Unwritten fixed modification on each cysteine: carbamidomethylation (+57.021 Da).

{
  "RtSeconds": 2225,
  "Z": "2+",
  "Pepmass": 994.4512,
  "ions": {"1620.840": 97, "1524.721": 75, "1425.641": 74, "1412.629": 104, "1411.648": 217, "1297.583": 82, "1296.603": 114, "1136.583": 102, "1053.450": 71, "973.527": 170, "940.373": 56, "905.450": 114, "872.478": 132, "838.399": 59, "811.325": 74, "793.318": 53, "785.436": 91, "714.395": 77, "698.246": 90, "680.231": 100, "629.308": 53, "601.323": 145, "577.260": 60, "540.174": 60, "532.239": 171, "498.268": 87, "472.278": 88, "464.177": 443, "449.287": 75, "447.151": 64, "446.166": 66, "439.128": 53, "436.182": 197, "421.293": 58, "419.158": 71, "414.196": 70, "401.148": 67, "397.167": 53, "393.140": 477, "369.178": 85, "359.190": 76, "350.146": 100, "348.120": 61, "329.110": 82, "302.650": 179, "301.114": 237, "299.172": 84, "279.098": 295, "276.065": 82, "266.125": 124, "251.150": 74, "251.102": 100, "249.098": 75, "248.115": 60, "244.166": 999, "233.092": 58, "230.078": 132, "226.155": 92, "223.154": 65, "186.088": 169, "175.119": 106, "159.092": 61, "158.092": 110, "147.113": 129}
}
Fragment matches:
| m/z | ion |
|---|---|
| 147.113 | y1 +K |
| 244.166 | y2 +P |
| 359.190 | y3 +D |
| 472.278 | y4 +L |
| 601.323 | y5 +E |
| 714.395 | y6 +I |
| 785.436 | y7 +A |
| 872.478 | y8 +S |
| 973.527 | y9 +T |
| 1136.583 | y10 +Y |
| 1296.603 | y11 +C |
| 1411.648 | y12 +D |
| 1524.721 | y13 +I |
| 279.098 | b2 +YD |
| 393.140 | b3 +N |
| 464.177 | b4 +A |
| 577.260 | b5 +I |
| 226.155 | y2-18 |
| 446.166 | b4-18 |
| 447.151 | b4-17 |
| 251.102 | a2 |
| 436.182 | a4 |
| 158.092 | internal NA-28 |
| 186.088 | internal NA |
| 230.078 | internal DN |
| 276.065 | internal DC |
| 299.172 | internal NAI |
| 301.114 | internal DNA |
| 414.196 | internal DNAI |
| 439.128 | internal DCY |
| 540.174 | internal DCYT |
Rank 1: YDNAIDCYTSAIELDPK
Confidence in the match: confident
Calculated monoisotopic mass: 1986.8881 Da
Mass error: -0.1 ppm
Cleavages seen: 15 of 16
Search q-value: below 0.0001
Taxon: Echinococcus multilocularis
Order taken from the database: Y1-D2

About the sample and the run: The sample derives from Echinococcus multilocularis. Sample details: material: metacestode vesicle tissue; method: nanoLC C18, Q Exactive, data-dependent label-free. Digestion: trypsin. The technique used to fragment the peptides was HCD.